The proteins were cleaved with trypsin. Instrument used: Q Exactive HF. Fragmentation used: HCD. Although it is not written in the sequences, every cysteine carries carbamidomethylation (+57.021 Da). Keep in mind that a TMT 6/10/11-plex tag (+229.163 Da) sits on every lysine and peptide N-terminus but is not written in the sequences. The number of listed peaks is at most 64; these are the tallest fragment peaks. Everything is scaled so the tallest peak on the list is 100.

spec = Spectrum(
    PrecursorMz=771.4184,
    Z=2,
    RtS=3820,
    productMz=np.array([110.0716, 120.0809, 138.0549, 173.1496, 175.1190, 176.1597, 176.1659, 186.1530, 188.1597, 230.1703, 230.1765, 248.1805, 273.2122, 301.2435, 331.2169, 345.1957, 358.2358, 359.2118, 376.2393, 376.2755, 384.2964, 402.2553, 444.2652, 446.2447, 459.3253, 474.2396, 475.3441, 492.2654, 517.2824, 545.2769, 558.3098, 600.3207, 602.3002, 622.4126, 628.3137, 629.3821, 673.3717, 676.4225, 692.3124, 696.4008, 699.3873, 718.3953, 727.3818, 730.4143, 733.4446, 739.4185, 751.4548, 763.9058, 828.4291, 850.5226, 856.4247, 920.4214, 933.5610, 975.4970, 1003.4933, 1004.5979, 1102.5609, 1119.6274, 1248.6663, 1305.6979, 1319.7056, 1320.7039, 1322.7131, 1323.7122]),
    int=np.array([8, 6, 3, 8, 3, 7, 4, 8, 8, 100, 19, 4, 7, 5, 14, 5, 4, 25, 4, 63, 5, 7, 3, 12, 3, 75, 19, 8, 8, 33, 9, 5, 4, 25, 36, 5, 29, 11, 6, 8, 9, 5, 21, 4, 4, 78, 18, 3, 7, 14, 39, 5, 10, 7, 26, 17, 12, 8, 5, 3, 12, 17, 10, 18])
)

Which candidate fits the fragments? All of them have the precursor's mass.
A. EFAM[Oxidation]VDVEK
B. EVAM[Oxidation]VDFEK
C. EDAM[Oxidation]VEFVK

EDAM[Oxidation]VEFVK, option C. b and y ion matches: 2 for A, 2 for B and 10 for C.

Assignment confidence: very high
What each peak is: imm. F (120.0809) | intact tag (230.1703) | a1 (331.2169) | b1 (359.2118) | y1 (376.2755) | a2 (446.2447) | b2 (474.2396) | y2 (475.3441) | a3 (517.2824) | b3 (545.2769) | y3 (622.4126) | b4-CH4SO (628.3137) | b4 (692.3124) | b5-CH4SO (727.3818) | y4-H2O (733.4446) | prec-CH4SO++ (739.4185) | y4 (751.4548) | y5 (850.5226) | b6-CH4SO (856.4247) | b6 (920.4214) | y6-CH4SO (933.5610) | b7-CH4SO (1003.4933) | y7-CH4SO (1004.5979) | b8-CH4SO (1102.5609) | y8-CH4SO (1119.6274)